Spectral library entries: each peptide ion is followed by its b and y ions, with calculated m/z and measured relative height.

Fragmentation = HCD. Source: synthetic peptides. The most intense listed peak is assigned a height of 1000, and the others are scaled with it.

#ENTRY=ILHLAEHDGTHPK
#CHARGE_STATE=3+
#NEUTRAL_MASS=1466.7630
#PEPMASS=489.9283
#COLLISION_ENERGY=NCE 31
m/z, INTENSITY, ion
147.113, 147, y_1
227.175, 123, b_2
244.166, 493, y_2
364.234, 230, b_3
396.193, 104, y_7++
407.732, 52, b_7++
460.715, 51, y_8++
496.233, 185, y_9++
539.294, 157, y_5
544.280, 38, b_10++
552.775, 403, y_10++
612.810, 124, b_11++
621.305, 1000, y_11++
654.321, 233, y_6
677.398, 54, b_6
677.847, 291, y_12++
791.379, 60, y_7
920.422, 57, y_8
991.459, 173, y_9
1104.543, 54, y_10

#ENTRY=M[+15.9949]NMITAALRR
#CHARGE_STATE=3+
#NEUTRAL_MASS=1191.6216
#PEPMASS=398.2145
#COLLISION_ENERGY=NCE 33
m/z, INTENSITY, ion
175.119, 513, y_1
222.656, 17, y_3++
258.174, 65, y_4++
262.086, 126, b_2
293.693, 160, y_5++
331.220, 25, y_2
344.217, 1000, y_6++
393.126, 34, b_3
400.759, 947, y_7++
444.304, 20, y_3
466.279, 505, y_8++
515.341, 47, y_4
523.300, 243, y_9++
586.378, 92, y_5
687.426, 164, y_6
800.510, 32, y_7

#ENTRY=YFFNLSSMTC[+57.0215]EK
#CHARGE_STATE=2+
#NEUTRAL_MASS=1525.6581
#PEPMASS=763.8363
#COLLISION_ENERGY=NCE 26
m/z, INTENSITY, ion
147.113, 119, y_1
311.139, 618, b_2
436.186, 104, y_3
458.207, 134, b_3
537.234, 245, y_4
572.250, 85, b_4
608.770, 94, y_10++
668.274, 79, y_5
685.334, 118, b_5
755.306, 456, y_6
842.338, 1000, y_7
955.422, 442, y_8
1069.465, 439, y_9
1216.534, 774, y_10
1363.602, 63, y_11

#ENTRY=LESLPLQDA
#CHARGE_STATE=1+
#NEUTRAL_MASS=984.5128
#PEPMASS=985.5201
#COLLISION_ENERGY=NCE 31
m/z, INTENSITY, ion
205.082, 13, y_2
243.134, 219, b_2
330.166, 302, b_3
333.140, 375, y_3
443.250, 22, b_4
446.225, 80, y_4
540.303, 51, b_5
543.277, 1000, y_5
653.387, 9, b_6
656.361, 61, y_6
781.445, 7, b_7

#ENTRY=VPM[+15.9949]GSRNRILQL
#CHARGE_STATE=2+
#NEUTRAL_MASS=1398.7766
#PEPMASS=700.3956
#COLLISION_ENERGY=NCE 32
m/z, INTENSITY, ion
132.102, 204, y_1
197.128, 524, b_2
260.160, 745, y_2
373.245, 270, y_3
457.735, 655, b_8++
500.307, 302, y_8++
528.817, 568, y_9++
570.819, 521, b_10++
602.335, 288, y_10++
634.848, 1000, b_11++
650.861, 712, y_11++
756.473, 358, y_6

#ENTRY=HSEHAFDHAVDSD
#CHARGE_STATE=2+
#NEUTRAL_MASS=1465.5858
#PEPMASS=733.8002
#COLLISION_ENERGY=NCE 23
m/z, INTENSITY, ion
221.077, 59, y_2
225.098, 136, b_2
336.104, 52, y_3
435.172, 84, y_4
481.199, 107, b_8++
506.209, 61, y_5
516.718, 445, b_9++
557.233, 69, y_10++
566.252, 958, b_10++
623.765, 1000, b_11++
643.268, 164, y_6
665.271, 159, y_12++
667.281, 443, b_12++
709.305, 56, b_6
824.332, 183, b_7
905.364, 82, y_8
961.391, 119, b_8
1032.428, 150, b_9
1113.460, 121, y_10
1329.534, 58, y_12

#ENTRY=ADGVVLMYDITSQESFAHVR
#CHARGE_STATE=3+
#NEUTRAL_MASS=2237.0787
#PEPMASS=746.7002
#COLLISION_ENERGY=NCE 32
m/z, INTENSITY, ion
175.119, 270, y_1
187.071, 353, b_2
244.093, 875, b_3
274.187, 185, y_2
343.161, 589, b_4
411.246, 286, y_3
442.230, 145, b_5
482.283, 284, y_4
530.762, 63, y_9++
555.314, 65, b_6
581.286, 216, y_10++
629.352, 189, y_5
637.828, 156, y_11++
686.354, 45, b_7
695.341, 147, y_12++
716.384, 528, y_6
776.873, 293, y_13++
842.393, 251, y_14++
845.426, 616, y_7
898.935, 244, y_15++
948.470, 159, y_16++
964.444, 22, b_9
973.485, 584, y_8
1060.517, 845, y_9
1161.565, 1000, y_10
1274.649, 267, y_11
1389.676, 380, y_12
1552.739, 237, y_13
1683.780, 36, y_14

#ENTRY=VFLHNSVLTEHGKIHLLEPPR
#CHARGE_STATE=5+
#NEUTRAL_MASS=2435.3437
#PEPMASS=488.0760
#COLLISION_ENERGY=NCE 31
m/z, INTENSITY, ion
175.119, 300, y_1
247.144, 132, b_2
272.172, 163, y_2
369.224, 1000, y_3
399.219, 83, b_7++
431.251, 141, y_7++
432.923, 314, y_11+++
475.937, 53, y_12+++
497.287, 51, b_4
498.267, 548, y_4
506.285, 56, b_9++
509.619, 173, y_13+++
547.314, 253, y_14+++
580.351, 340, y_10++
609.341, 220, b_16+++
609.348, 220, y_16+++
611.351, 702, y_5
639.336, 57, b_11++
647.362, 366, y_17+++
648.880, 329, y_11++
693.048, 387, y_18+++
698.362, 129, b_6
713.402, 130, y_12++
722.400, 59, b_19+++
724.435, 223, y_6
763.926, 214, y_13++
820.468, 155, y_14++
861.494, 132, y_7